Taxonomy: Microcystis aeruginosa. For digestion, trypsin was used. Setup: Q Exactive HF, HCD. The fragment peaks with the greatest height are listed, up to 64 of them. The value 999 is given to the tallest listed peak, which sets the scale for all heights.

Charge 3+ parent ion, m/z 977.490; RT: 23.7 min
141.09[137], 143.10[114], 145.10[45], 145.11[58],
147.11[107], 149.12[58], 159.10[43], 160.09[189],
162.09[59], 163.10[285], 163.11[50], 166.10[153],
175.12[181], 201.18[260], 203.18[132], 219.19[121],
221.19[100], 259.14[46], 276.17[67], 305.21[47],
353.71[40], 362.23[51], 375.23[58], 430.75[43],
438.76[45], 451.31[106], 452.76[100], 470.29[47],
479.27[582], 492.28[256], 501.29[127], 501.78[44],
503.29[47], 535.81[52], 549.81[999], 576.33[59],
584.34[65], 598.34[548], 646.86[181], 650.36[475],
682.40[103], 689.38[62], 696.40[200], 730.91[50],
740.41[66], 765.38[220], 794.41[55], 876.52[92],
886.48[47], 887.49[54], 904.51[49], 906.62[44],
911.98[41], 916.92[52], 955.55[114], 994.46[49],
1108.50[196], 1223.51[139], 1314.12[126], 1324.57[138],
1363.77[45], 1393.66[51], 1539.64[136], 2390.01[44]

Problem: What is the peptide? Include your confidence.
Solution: [iTRAQ8plex]-GSTRPTPPPPVSQTDNNDDFQVTR, 0.99

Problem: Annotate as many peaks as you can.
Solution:
- y1, 175.12
- y2, 276.17
- y3, 375.23
- y4, 503.29
- y5, 650.36
- y6, 765.38
- y8, 994.46
- y9, 1108.50
- y10, 1223.51
- y11, 1324.57
- y13, 1539.64
- y16++, 916.92
- b1, 362.23
- b4++, 353.71
- b6, 904.51
- b6++, 452.76
- b7++, 501.29
- b8++, 549.81
- b9++, 598.34
- b10++, 646.86
- b11++, 696.40
- b15++, 911.98
- y2-NH3, 259.14
- b4-NH3, 689.38
- b6-NH3, 887.49
- b7-H2O++, 492.28
- b12-H2O++, 730.91
- a6, 876.52
- whole tag, 305.21

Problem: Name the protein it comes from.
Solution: N-acetylmuramoyl-L-alanine amidase (MAE_55580, B0JGW4), residues 149 to 172.